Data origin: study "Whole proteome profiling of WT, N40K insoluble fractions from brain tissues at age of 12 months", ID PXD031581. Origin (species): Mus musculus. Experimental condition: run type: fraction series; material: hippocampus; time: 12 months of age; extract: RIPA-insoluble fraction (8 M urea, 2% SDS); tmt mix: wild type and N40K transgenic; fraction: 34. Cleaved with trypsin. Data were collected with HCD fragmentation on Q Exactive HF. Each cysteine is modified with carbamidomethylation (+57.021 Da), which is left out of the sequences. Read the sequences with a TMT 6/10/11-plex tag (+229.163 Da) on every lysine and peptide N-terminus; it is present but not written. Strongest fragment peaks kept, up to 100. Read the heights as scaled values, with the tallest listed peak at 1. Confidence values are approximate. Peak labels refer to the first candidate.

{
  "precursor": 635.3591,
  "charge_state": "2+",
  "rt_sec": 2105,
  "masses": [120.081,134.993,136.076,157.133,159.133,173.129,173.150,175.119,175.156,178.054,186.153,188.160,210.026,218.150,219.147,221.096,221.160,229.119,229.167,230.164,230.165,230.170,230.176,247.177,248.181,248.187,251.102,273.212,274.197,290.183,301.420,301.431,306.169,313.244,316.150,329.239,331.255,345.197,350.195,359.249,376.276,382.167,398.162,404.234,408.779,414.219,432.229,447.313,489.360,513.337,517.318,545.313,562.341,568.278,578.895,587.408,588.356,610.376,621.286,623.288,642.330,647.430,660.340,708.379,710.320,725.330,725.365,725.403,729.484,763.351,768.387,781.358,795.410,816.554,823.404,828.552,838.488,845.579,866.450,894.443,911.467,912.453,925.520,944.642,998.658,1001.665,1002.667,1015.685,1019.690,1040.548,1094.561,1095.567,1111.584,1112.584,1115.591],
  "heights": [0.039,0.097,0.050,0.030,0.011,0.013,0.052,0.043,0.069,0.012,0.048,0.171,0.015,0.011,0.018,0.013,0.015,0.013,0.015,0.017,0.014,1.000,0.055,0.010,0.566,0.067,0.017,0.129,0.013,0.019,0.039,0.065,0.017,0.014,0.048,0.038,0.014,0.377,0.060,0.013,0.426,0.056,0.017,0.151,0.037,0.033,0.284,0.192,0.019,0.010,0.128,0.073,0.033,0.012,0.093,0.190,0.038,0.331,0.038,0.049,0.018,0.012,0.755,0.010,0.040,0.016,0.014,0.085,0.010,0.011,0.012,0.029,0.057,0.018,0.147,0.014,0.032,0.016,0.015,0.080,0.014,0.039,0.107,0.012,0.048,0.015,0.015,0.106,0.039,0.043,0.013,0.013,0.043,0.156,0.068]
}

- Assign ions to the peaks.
  * 376.28 = y1 +K
* 489.36 = y2 +L
* 647.43 = y4 +SA
* 925.52 = y6 +YD
* 345.20 = b1 +D
* 623.29 = b3 +YD
* 710.32 = b4 +S
* 781.36 = b5 +A
* 894.44 = b6 +L
* 359.25 = y1-NH3
* 763.35 = b5-H2O
* 866.45 = a6
* 136.08 = immonium Y
* 230.17 = intact tag

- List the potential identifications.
  DYDSALK
Chance of being right: 0.95

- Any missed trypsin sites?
  Zero missed sites.